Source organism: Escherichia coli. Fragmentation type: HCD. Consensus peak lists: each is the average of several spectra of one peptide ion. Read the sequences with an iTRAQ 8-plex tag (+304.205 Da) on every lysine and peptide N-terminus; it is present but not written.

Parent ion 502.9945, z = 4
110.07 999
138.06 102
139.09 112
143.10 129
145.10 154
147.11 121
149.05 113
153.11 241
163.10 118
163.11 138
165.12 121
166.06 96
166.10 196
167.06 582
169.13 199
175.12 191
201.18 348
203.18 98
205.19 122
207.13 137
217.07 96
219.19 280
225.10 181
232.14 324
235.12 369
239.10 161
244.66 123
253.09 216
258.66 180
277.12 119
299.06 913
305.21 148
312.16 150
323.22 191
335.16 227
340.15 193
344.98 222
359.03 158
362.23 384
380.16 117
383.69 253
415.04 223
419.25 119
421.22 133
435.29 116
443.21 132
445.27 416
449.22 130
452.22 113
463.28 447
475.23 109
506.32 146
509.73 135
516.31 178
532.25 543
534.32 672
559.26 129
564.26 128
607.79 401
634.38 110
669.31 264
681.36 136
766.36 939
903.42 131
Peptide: GTAM[Oxidation]NPVDHPHGGGEGR - 99%
Molecular formula: C75[13C]7H129N28[15N]O28S
Cleavages seen: 14 of 16
Residues the ladder does not order: G13-E15
Annotated peaks:
110.07 999 imm H
138.06 102 ?
139.09 112 ?
143.10 129 ?
145.10 154 ?
147.11 121 ?
149.05 113 ?
153.11 241 ?
163.10 118 ?
163.11 138 ?
165.12 121 ?
166.06 96 ?
166.10 196 ?
167.06 582 ?
169.13 199 ?
175.12 191 y1
201.18 348 ?
203.18 98 ?
205.19 122 ?
207.13 137 HP-CO internal
217.07 96 ?
219.19 280 ?
225.10 181 DH-CO internal
232.14 324 y2
235.12 369 HP internal
239.10 161 ?
244.66 123 ?
253.09 216 DH internal
258.66 180 ?
277.12 119 ?
299.06 913 ?
305.21 148 intact tag
312.16 150 PVD internal
323.22 191 ?
335.16 227 y7^2
340.15 193 y10^3
344.98 222 ?
359.03 158 ?
362.23 384 b1
380.16 117 ?
383.69 253 y8^2
415.04 223 ?
419.25 119 ?
421.22 133 ?
435.29 116 a2
443.21 132 y9-H2O^2
445.27 416 b2-H2O
449.22 130 PVDH internal
452.22 113 y9^2
463.28 447 b2
475.23 109 y5
506.32 146 a3
509.73 135 y10^2
516.31 178 b3-H2O
532.25 543 y6
534.32 672 b3
559.26 129 y11^2
564.26 128 ?
607.79 401 y12^2
634.38 110 ?
669.31 264 y7
681.36 136 b4
766.36 939 y8
903.42 131 y9